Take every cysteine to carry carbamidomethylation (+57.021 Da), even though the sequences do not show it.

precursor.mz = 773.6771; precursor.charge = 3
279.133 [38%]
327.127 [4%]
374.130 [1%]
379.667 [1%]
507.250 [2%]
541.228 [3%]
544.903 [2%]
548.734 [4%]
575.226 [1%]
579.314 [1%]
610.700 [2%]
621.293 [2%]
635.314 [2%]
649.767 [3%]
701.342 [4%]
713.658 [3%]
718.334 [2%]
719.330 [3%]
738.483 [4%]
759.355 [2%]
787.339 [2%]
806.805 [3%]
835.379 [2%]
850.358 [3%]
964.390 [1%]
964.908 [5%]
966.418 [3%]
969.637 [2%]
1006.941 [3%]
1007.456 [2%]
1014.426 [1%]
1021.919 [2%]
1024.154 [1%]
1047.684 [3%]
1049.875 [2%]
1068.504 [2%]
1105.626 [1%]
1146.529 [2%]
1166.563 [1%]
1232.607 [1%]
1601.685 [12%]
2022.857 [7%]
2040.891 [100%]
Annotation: 279.133 y2; 621.293 y6; 718.334 y7; 1146.529 y10; 1601.685 b13; 964.390 b17 2+; 2040.891 b18; 2022.857 b18-H2O; 327.127 int PDGG
Leading candidate: NKRDDEGEDNWELPDGGLPY
How sure: 90%
Molecular formula: C99H143N27O38; Theoretical neutral mass: 2318.0087 Da; Precursor error: +0.3 ppm; Precursor neutral mass: 2318.009 Da; Order not shown by the fragments: N1-N10, W11-L13, D15-G17, P19-Y20

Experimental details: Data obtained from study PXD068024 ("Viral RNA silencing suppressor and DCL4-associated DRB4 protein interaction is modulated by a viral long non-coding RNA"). Organism(s): Nicotiana benthamiana. The sample: material: leaf; treatment: TurboID-EYFP-p14 (bait); extract: streptavidin enrichment of biotinylated proteins; dose: 200 µM biotin; time: 40 h post-infiltration plus 6 h biotin; method: timsTOF Pro 2, DDA. Enzyme: trypsin.